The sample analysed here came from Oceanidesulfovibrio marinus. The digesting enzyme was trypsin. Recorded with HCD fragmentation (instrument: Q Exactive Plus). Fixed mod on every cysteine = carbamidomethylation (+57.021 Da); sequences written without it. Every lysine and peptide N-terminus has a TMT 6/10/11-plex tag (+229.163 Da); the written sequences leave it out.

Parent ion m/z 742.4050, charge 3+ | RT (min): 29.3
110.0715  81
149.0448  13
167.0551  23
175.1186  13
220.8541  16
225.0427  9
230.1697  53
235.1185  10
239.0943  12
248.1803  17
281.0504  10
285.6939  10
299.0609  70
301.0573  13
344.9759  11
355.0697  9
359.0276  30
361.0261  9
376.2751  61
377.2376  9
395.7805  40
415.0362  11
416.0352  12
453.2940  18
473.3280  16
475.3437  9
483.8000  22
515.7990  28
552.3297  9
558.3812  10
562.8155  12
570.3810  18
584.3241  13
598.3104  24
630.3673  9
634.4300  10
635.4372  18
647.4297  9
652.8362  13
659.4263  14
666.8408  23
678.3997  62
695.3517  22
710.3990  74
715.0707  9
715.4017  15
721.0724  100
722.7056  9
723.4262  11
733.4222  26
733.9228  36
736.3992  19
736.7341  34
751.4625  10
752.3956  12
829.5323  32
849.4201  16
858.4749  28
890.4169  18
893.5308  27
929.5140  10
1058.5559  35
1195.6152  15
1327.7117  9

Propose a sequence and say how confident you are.
AETVLDAEHHGLTM[+15.9949]VK, near certain

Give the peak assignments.
721.0724: precursor-CH4SO^3, 110.0715: Imm-H, 376.2751: y1, 230.1697: tag ion, 1058.5559: b8, 736.7341: precursor-NH3^3, 829.5323: y6-CH4SO, 858.4749: b6, 515.7990: y7^2, 893.5308: y6, 598.3104: b9^2, 666.8408: b10^2, 695.3517: b11^2, 483.8000: y7-CH4SO^2, 736.3992: precursor-H2O^3, 1195.6152: b9, 659.4263: y4-CH4SO, 584.3241: y8^2, 723.4262: y4, 929.5140: b7, 558.3812: y3-CH4SO, 475.3437: y2, 552.3297: y8-CH4SO^2, 630.3673: b4

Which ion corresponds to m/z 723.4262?
Ion: y4. m/z: 723.4262. Corresponds to the last 4 residues (TMVK), charge 1+.